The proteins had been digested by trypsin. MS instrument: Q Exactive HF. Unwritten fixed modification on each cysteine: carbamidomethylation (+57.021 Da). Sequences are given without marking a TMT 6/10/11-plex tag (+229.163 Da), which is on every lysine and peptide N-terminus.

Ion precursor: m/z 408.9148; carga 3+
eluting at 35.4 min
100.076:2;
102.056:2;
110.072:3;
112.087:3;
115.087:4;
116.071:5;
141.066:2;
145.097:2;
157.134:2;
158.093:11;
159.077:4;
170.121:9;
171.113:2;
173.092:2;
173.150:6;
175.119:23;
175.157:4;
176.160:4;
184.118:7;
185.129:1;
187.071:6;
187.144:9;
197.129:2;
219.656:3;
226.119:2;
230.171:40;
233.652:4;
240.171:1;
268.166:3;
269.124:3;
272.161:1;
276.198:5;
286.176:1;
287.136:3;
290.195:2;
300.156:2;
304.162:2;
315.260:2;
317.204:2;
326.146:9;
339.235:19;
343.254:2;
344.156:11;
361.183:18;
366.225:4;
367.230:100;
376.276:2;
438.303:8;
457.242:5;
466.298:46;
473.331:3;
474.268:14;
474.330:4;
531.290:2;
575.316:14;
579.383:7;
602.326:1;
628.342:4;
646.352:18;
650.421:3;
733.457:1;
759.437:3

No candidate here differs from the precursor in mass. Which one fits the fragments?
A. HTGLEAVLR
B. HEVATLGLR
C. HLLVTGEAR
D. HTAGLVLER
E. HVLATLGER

E, peptide HVLATLGER. Matched b and y fragment ions: 3 for A, 3 for B, 3 for C, 4 for D and 14 for E.

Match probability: 0.99
Ion assignments:
- imm. E, 102.06
- imm. H, 110.07
- imm. R-17, 112.09
- int AT-28, 145.10
- int LA-28, 157.13
- y(1)-17, 158.09
- int GE-28, 159.08
- int LG, 171.11
- int AT, 173.09
- y(1), 175.12
- b(1)^2+, 184.12
- int LA, 185.13
- int GE, 187.07
- whole tag, 230.17
- b(2)^2+, 233.65
- int LAT-18, 268.17
- int TLG, 272.16
- int LAT, 286.18
- y(2)-17, 287.14
- b(3)^2+, 290.20
- int LGE, 300.16
- y(2), 304.16
- a(1), 339.24
- y(3)-17, 344.16
- y(3), 361.18
- b(1), 367.23
- a(2), 438.30
- y(4)-17, 457.24
- b(2), 466.30
- y(4), 474.27
- y(5), 575.32
- b(3), 579.38
- y(6)-18, 628.34
- y(6), 646.35
- b(4), 650.42
- b(5)-18, 733.46
- y(7), 759.44